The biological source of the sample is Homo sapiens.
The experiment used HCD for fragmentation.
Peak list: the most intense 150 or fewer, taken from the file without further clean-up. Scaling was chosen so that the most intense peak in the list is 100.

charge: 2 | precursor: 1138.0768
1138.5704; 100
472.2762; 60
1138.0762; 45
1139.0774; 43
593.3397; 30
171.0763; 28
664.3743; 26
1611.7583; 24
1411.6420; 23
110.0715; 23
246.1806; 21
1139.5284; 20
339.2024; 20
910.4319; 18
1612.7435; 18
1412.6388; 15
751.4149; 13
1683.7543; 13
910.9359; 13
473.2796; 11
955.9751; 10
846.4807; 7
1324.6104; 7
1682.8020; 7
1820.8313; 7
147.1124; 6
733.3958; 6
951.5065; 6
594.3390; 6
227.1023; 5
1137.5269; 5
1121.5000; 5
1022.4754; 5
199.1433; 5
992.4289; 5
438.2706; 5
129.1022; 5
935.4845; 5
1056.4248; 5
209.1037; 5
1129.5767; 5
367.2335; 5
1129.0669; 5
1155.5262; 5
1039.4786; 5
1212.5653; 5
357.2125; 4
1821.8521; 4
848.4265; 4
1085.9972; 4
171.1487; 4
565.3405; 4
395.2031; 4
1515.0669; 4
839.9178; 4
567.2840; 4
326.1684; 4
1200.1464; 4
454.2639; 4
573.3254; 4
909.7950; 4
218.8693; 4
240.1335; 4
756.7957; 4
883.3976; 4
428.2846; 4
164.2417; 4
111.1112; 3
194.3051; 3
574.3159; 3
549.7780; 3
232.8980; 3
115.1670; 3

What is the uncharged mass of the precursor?
2274.139 Da, from (m/z − 1.00728) × 2.

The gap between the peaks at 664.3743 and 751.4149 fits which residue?
They sit 87.0406 apart, and that matches serine (S) (residue mass 87.0320).

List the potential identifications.
* VVASVHASISGSSASSTSSTPEVK, probability 99%

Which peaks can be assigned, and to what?
147.1124 -> y1, 246.1806 -> y2, 472.2762 -> y4, 573.3254 -> y5, 848.4265 -> y8, 1324.6104 -> y14, 1411.6420 -> y15, 1611.7583 -> y17, 1682.8020 -> y18, 910.4319 -> y19++, 199.1433 -> b2, 357.2125 -> b4, 593.3397 -> b6, 664.3743 -> b7, 751.4149 -> b8, 129.1022 -> y1-H2O, 454.2639 -> y4-H2O, 339.2024 -> b4-H2O, 438.2706 -> b5-H2O, 733.3958 -> b8-H2O, 846.4807 -> b9-H2O, 171.1487 -> a2, 565.3405 -> a6, 1129.0669 -> precursor-H2O++, 1138.0762 -> precursor++, 209.1037 -> internal HA, 227.1023 -> internal PE, 326.1684 -> internal PEV, 395.2031 -> internal ASVH, 110.0715 -> H immonium, 473.2796 -> y4 isotope, 594.3390 -> b6 isotope, 910.9359 -> y19++ isotope, 1129.5767 -> precursor-H2O++ isotope, 1138.5704 -> precursor++ isotope, 1139.0774 -> precursor++ 2nd isotope, 1412.6388 -> y15 isotope

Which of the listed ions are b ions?
b2, b4, b6, b7 and b8.